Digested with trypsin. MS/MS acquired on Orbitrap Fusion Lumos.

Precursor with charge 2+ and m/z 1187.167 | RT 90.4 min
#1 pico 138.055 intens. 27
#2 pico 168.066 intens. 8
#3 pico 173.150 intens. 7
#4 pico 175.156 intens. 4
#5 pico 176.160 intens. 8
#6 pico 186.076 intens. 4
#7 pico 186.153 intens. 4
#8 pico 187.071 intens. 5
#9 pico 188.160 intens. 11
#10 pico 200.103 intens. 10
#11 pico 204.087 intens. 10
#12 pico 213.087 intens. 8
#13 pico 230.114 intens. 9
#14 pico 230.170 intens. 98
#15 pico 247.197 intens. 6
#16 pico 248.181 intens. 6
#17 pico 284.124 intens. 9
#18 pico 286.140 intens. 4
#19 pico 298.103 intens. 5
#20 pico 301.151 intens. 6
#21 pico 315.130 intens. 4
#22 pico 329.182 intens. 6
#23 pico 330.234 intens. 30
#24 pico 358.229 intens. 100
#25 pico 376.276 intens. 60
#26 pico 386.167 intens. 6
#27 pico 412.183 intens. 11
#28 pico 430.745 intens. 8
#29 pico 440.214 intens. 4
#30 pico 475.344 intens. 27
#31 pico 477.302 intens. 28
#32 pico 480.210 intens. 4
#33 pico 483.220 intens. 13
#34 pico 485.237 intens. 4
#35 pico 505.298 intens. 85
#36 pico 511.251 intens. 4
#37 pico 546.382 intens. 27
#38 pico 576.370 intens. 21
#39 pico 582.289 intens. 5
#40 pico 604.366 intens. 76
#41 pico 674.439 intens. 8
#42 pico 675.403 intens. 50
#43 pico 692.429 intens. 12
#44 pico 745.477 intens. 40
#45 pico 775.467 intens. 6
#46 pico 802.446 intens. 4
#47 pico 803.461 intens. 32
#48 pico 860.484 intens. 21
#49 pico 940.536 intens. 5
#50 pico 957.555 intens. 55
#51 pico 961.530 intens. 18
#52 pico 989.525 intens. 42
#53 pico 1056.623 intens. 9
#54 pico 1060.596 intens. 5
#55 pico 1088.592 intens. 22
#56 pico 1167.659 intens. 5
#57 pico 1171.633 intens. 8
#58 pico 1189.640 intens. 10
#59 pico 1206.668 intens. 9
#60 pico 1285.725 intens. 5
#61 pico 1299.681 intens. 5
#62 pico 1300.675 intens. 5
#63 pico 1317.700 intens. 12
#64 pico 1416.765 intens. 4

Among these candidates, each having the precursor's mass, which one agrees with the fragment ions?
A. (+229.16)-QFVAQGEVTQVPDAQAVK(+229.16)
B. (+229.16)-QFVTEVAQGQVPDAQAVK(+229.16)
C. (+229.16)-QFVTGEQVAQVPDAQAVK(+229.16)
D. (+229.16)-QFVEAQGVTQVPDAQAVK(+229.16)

Candidate A, (+229.16)-QFVAQGEVTQVPDAQAVK(+229.16). Ion types: b and y; matched: 19 for A, 13 for B, 13 for C and 16 for D.

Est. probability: 99%
Fragment ions: 358.229 = b1, 230.170 = tag ion, 505.298 = b2, 604.366 = b3, 376.276 = y1, 957.555 = y7, 675.403 = b4, 989.525 = b7, 745.477 = y5, 803.461 = b5, 330.234 = a1, 477.302 = a2, 475.344 = y2, 546.382 = y3, 1088.592 = b8, 576.370 = a3, 860.484 = b6, 961.530 = a7, 483.220 = internal PDAQA, 1317.700 = b10, 412.183 = internal PDAQ, 1189.640 = b9, 200.103 = internal AQ, 230.114 = internal TQ, 284.124 = internal PDA, 1056.623 = y8, 1171.633 = b9-H2O, 674.439 = y4, 213.087 = internal PD, 775.467 = a5, 329.182 = internal VTQ, 386.167 = internal AQGE, 1060.596 = a8, 1285.725 = y10, 1300.675 = b10-NH3, 940.536 = y7-NH3, 582.289 = internal PDAQAV, 1299.681 = b10-H2O, 1167.659 = y9-NH3, 187.071 = internal GE, 440.214 = internal QVPD, 286.140 = internal GEV, 315.130 = internal QGE, 1416.765 = b11